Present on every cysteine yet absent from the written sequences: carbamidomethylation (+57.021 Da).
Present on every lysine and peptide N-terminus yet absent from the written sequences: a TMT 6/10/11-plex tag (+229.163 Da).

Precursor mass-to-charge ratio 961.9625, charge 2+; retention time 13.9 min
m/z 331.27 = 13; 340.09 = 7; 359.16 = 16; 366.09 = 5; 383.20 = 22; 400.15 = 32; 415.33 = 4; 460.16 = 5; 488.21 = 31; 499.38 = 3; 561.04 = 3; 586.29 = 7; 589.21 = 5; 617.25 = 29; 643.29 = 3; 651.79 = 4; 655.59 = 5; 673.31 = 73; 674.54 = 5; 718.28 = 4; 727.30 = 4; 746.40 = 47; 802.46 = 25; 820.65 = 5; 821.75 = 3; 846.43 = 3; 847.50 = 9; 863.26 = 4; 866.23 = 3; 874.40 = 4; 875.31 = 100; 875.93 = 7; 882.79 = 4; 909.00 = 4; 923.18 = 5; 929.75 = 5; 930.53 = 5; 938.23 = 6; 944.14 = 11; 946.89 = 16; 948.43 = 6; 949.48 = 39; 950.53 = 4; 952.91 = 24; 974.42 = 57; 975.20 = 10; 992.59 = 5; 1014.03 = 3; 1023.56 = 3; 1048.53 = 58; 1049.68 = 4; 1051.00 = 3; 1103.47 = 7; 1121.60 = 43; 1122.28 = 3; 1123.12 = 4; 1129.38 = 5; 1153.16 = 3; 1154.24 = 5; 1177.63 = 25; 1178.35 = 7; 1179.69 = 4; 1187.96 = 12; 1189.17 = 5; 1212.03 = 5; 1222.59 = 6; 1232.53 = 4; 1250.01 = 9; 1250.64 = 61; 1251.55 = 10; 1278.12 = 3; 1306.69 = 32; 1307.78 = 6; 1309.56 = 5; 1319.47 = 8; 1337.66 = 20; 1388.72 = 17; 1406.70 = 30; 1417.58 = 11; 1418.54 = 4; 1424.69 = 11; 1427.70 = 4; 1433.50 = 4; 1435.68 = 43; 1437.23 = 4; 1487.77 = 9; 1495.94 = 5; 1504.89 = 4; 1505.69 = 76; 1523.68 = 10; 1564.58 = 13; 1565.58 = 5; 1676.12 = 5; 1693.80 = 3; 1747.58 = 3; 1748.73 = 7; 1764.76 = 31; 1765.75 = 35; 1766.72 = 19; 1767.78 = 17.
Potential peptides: {"EEEEEVFESSVPQR": "99%"}
Calculated mass: 1921.9108 Da | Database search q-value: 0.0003 | Measured neutral mass: 1921.910 Da | Stretches of unproven order: P12-Q13
Ion assignments:
400.15 y3
499.38 y4
586.29 y5
673.31 y6
802.46 y7
949.48 y8
1048.53 y9
1177.63 y10
1306.69 y11
1435.68 y12
1564.58 y13
359.16 b1
488.21 b2
617.25 b3
746.40 b4
875.31 b5
974.42 b6
1121.60 b7
1250.64 b8
1337.66 b9
1424.69 b10
1523.68 b11
1748.73 b13
383.20 y3-NH3
1417.58 y12-H2O
1103.47 b7-H2O
1232.53 b8-H2O
1319.47 b9-H2O
1406.70 b10-H2O
1505.69 b11-H2O
331.27 a1
460.16 a2
847.50 a5
1222.59 a8
1309.56 a9
952.91 parent-H2O++
950.53 y8 isotope
1049.68 y9 isotope
1251.55 b8 isotope
1307.78 y11 isotope
1418.54 y12-H2O isotope
1565.58 y13 isotope

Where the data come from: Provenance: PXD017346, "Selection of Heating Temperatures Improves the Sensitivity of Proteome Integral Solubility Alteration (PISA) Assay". The biological source of the sample is Homo sapiens. Sample conditions: material: cell line lysate. Protease for the digest: trypsin. These are CID spectra acquired on Orbitrap Fusion. The fragment scans are low resolution (about ±0.5 m/z).